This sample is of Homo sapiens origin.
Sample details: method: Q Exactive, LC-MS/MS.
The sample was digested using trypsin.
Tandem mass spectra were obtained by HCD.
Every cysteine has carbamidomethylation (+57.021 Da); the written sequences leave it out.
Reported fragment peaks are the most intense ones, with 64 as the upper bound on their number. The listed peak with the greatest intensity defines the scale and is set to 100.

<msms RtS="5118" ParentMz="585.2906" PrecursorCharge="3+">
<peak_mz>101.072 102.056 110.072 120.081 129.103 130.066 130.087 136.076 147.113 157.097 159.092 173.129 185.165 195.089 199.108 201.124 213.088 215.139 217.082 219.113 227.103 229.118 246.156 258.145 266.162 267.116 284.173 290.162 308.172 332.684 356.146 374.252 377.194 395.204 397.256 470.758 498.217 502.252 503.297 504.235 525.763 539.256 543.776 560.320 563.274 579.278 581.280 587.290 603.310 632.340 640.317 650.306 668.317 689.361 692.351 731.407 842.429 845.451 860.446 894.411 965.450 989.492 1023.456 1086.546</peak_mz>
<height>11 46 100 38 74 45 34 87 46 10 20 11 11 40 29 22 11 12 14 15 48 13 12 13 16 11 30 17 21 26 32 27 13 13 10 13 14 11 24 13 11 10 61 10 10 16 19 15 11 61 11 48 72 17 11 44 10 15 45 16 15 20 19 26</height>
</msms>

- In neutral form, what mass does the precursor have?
  That works out to 1752.850 Da: (m/z − 1.00728) × 3.

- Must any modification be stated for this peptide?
  No, nothing to report.

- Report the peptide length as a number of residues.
  A total of 15 residues.

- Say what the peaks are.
  147.113 = y1 +K; 374.252 = y3 +AR; 503.297 = y4 +E; 632.340 = y5 +E; 731.407 = y6 +V; 860.446 = y7 +E; 989.492 = y8 +E; 1086.546 = y9 +P; 543.776 = y9^2; 587.290 = y10^2 +S; 195.089 = b2 +HG; 308.172 = b3 +I; 395.204 = b4 +S; 581.280 = b5 +W; 668.317 = b6 +S; 894.411 = b8 +PE; 1023.456 = b9 +E; 129.103 = y1-H2O; 130.087 = y1-NH3; 290.162 = b3-H2O; 377.194 = b4-H2O; 563.274 = b5-H2O; 650.306 = b6-H2O; 640.317 = a6; 173.129 = int. IS-CO; 199.108 = int. PE-CO; 201.124 = int. IS; 227.103 = int. PE; 229.118 = int. EV; 258.145 = int. GIS; 356.146 = int. PEE; 102.056 = immonium E; 110.072 = immonium H; 159.092 = immonium W

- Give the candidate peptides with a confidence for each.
  #1 HGISWSPEEVEEARK: confident

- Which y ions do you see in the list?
  y1, y3, y4, y5, y6, y7, y8, y9 and y10.

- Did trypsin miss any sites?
  1 (after R14).